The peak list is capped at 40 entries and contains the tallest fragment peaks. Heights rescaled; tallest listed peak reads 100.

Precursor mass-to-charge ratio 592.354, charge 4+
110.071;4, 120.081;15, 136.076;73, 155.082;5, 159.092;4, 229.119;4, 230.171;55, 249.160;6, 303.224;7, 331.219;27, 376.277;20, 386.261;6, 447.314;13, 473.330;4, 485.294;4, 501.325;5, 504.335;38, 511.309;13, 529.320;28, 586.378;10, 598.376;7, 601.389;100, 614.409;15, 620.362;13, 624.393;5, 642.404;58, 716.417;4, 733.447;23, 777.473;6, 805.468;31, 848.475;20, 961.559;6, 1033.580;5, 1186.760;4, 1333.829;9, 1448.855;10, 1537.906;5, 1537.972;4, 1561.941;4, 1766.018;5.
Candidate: [TMT6plex]-TPTLYLDFK[TMT6plex]LDPGAK[TMT6plex] [almost certain, 99%]
Theoretical neutral mass: 2365.3866 Da; Bonds covered: 13 of 14; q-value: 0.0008; From protein: Pirin (PIR, O00625); Location: 167-181; Precursor neutral mass: 2365.387 Da
Identified fragments: 120.08 is Imm-F, 136.08 is Imm-Y, 155.08 is internal-PG, 229.12 is internal-LD, 230.17 is whole tag, 303.22 is a1+, 331.22 is b1+, 376.28 is y1+, 447.31 is y2+, 501.33 is a3+, 504.34 is y3+, 511.31 is b3-H2O+, 529.32 is b3+, 586.38 is internal-K[TMT6plex]LD, 601.39 is y4+, 614.41 is a4+, 620.36 is internal-DFK[TMT6plex], 624.39 is b4-H2O+, 642.40 is b4+, 716.42 is y5+, 733.45 is internal-LDFK[TMT6plex], 777.47 is a5+, 805.47 is b5+, 961.56 is y13-NH3++, 1033.58 is b7+, 1186.76 is y7+, 1333.83 is y8+, 1448.86 is y9+, 1537.91 is b9+, 1561.94 is y10+, 1766.02 is b11+

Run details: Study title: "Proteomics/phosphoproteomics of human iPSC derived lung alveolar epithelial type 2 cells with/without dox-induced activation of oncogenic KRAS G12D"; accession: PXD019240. Taxonomy: Homo sapiens. Peptides were produced with trypsin as the protease. Acquisition was done on Q Exactive HF-X. Fragment peaks have been charge-reduced to 1+ wherever their charge could be determined.